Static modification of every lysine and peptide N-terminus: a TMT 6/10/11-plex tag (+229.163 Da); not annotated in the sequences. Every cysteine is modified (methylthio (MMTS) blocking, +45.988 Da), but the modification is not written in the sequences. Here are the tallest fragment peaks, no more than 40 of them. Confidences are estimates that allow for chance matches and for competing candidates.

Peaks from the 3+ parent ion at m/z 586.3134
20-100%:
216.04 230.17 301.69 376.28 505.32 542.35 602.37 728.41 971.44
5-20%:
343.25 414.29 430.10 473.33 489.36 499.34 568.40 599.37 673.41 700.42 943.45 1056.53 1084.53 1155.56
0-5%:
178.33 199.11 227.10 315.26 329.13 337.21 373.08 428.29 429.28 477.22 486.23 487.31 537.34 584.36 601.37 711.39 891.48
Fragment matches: 376.28 y1 +K, 505.32 y2 +E, 602.37 y3 +P, 301.69 y3^2, 673.41 y4 +A, 337.21 y4^2, 343.25 b1 +L, 414.29 b2 +A, 542.35 b3 +Q, 599.37 b4 +G, 728.41 b5 +E, 971.44 b6 +Y(+79.97), 1084.53 b7 +I, 1155.56 b8 +A, 487.31 y2-18, 584.36 y3-18, 711.39 b5-17, 315.26 a1, 700.42 a5, 943.45 a6, 1056.53 a7, 199.11 int(PE-28), 227.10 int(PE), 373.08 int(EY(+79.97)), 430.10 int(GEY(+79.97)), 216.04 immonium Y(ph), 230.17 whole tag
Top hit: LAQGEY(+79.97)IAPEK, probability 99%
PTMs: phosphorylation on Y6
Monoisotopic mass: 1755.9214 Da
Error: -1.7 ppm
Share of listed intensity explained: 91%
Cleavages seen: 10 of 10
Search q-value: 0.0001
Order taken from the database: none

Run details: The sample derives from Mus musculus. Conditions of this sample: strain: C57BL/6J; material: quadriceps muscle; extract: TiO2 phosphopeptide enrichment (acetyl-lysine flow-through); sex: male; mixed groups: young, aged, aged + Corylin, pooled reference. Digestion was done with trypsin. Spectra from Orbitrap Fusion Lumos.